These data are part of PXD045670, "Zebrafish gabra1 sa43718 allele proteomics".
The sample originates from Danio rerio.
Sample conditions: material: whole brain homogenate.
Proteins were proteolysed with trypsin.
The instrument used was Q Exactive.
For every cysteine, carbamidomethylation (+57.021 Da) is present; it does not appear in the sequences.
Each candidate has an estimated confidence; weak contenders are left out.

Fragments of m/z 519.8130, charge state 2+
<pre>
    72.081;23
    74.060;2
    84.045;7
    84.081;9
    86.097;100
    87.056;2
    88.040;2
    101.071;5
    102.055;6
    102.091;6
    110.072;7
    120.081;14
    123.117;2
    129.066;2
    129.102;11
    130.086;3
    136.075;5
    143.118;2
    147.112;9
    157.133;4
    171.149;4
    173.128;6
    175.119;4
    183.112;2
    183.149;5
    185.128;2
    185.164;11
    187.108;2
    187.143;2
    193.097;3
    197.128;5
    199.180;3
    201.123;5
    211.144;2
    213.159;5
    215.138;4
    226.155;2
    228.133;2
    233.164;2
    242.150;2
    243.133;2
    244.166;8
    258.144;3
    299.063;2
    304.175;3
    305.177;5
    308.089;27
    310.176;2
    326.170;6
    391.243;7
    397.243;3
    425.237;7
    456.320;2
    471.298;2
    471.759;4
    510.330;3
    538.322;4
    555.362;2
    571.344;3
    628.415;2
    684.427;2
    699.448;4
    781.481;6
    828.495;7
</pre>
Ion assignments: y1 +K (147.112), y2 +P (244.166), y4 +VL (456.320), y5 +D (571.344), y6 +L (684.427), y7 +P (781.481), y7(2+) (391.243), b3 +SGI (258.144), y1-H2O (129.102), y1-NH3 (130.086), y2-H2O (226.155), internal-IP-CO (183.149), internal-VL-CO (185.164), internal-IP (211.144), internal-VL (213.159), internal-PLD (326.170), internal-PLDV (425.237), internal-PLDVL (538.322), imm(V) (72.081), imm(K-NH3) (84.081), imm(L/I) (86.097), imm(D) (88.040)
Candidate: SGIPLDVLPK
Posterior probability: 0.98
Chemical formula: C48H83N11O14; Calculated monoisotopic mass: 1037.6121 Da; Intensity explained: 56%; Cleavages seen: 6 of 9; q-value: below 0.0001; Species: Danio rerio; Measured neutral mass: 1037.611 Da